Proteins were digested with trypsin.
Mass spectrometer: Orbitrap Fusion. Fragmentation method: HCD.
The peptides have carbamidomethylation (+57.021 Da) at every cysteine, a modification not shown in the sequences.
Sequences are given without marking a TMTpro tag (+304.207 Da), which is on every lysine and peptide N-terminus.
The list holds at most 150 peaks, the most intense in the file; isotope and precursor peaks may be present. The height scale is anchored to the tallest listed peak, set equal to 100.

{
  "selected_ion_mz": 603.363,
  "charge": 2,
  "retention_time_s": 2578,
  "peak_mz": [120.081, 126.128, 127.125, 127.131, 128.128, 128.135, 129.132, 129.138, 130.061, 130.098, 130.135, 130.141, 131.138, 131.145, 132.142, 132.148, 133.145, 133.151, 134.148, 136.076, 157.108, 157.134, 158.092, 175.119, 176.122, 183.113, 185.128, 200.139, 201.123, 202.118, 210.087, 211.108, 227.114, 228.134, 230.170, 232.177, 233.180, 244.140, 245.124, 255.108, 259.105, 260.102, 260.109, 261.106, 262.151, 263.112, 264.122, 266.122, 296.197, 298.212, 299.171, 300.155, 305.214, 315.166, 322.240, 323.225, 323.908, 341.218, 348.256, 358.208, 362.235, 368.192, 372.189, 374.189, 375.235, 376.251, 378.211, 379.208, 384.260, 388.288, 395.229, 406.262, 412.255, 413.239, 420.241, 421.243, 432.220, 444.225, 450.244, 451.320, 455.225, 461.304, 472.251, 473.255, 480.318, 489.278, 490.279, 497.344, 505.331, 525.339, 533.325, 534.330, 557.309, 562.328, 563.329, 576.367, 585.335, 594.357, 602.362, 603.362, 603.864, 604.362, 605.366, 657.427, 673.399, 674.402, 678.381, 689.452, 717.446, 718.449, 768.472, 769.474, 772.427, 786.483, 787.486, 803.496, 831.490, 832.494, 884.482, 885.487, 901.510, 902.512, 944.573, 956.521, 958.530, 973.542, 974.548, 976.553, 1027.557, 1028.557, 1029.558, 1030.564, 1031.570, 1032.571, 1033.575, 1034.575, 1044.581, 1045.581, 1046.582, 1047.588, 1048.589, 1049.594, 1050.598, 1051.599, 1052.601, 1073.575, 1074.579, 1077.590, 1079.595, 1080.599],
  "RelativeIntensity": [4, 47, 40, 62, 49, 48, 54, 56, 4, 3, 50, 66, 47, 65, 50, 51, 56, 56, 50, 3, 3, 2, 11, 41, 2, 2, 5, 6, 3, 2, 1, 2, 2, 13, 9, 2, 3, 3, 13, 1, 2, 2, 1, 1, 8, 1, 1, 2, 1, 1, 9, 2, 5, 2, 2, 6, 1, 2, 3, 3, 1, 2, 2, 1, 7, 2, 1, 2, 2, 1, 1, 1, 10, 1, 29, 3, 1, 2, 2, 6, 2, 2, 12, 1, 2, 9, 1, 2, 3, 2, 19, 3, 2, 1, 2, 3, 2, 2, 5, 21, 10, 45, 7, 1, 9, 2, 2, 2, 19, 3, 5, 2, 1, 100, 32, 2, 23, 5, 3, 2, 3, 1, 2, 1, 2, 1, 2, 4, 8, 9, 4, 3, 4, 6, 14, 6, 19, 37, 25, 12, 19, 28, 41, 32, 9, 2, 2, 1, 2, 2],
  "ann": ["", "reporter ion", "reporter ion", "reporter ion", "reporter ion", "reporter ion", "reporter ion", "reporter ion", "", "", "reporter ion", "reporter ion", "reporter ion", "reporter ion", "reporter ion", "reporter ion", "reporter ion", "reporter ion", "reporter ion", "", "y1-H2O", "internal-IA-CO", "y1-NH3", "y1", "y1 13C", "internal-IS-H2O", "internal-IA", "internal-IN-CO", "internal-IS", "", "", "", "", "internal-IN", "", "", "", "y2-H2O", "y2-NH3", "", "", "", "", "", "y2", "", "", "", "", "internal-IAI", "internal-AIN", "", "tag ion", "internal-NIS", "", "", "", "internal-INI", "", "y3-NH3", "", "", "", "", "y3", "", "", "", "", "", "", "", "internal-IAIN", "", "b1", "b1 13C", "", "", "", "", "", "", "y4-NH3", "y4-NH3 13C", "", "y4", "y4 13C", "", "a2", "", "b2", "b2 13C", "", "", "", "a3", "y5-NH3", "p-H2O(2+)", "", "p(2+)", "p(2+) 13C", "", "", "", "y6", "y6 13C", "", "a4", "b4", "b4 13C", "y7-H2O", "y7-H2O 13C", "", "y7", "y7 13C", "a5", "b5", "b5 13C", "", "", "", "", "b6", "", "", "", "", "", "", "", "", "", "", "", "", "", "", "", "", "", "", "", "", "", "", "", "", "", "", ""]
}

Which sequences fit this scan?
DIAINISR
Confidence: 98%
Close rivals: -

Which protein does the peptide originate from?
Biogenesis of lysosome-related organelles complex-1 subunit 2 (Bloc1s2, Q32WR5), residues 82 to 89.

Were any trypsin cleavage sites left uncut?
Missed cleavages: none.

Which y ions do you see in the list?
y1, y2, y3, y4, y6 and y7.

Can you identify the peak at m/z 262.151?
m/z 262.151 corresponds to y2, i.e. the last 2 residues (SR), charge 1+.